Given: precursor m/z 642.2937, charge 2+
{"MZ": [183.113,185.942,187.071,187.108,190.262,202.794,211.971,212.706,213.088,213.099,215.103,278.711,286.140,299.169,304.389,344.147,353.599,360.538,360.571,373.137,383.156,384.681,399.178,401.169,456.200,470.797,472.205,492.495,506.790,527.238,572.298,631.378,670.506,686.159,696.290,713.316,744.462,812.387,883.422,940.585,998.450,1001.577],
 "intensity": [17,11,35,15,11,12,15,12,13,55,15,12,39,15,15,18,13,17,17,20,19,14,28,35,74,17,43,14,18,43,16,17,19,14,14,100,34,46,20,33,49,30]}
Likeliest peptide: ADVDAVWAGWGH
How sure: 0.99
Modified residues: none
Molecular formula: C59H78N16O17
Calculated monoisotopic mass: 1282.5731 Da
Intensity explained: 57%
Bonds covered: 9 of 11
Protein's organism: Saccharomyces cerevisiae
Precursor neutral mass: 1282.573 Da
Residues the ladder does not order: A1-D2, G11-H12
Fragment ions:
- 187.071: b2
- 187.108: int(DV-CO)
- 213.099: y2
- 215.103: int(DV)
- 286.140: b3
- 383.156: b4-H2O
- 399.178: y3
- 401.169: b4
- 456.200: y4
- 472.205: b5
- 527.238: y5
- 713.316: y6
- 812.387: y7
- 883.422: y8
- 998.450: y9

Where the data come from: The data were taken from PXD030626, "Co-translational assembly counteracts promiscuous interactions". Sample: Saccharomyces cerevisiae. Digested with trypsin. Measurements were performed with Orbitrap Fusion Lumos as the instrument. These are deconvoluted peaks, so an ion of higher charge, the precursor included, can appear at its 1+ m/z.